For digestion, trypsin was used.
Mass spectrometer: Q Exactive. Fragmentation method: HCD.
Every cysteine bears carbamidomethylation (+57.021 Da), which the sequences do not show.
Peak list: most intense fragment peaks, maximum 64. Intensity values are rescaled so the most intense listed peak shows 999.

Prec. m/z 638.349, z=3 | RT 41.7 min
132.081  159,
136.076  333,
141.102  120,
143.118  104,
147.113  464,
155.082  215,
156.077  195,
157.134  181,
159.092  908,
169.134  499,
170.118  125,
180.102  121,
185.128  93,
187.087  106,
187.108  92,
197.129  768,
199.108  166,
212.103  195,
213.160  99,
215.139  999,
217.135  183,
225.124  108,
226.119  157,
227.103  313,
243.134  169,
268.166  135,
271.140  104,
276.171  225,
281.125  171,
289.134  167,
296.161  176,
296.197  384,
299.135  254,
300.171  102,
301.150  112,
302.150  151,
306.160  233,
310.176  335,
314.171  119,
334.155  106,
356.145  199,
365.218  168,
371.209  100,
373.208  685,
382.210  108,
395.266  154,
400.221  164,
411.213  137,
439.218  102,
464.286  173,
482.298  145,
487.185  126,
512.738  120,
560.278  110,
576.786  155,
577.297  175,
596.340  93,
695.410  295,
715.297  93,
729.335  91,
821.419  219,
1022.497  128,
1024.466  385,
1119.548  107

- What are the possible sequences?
  VPVVSVNVPGGSPFGFPEK (90%)

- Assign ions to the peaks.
  147.11 [y1], 169.13 [a2], 187.11 [y3++], 197.13 [b2], 212.10 [internal-PGG], 296.20 [b3], 299.14 [internal-PGGS], 301.15 [internal-SVN], 302.15 [internal-PFG], 373.21 [y3], 395.27 [b4], 400.22 [internal-VSVN], 411.21 [y7++], 464.29 [b5-H2O], 482.30 [b5], 560.28 [y11++], 577.30 [y5], 596.34 [internal-PVVSVN], 695.41 [b7], 821.42 [y7], 1022.50 [y10], 1119.55 [y11]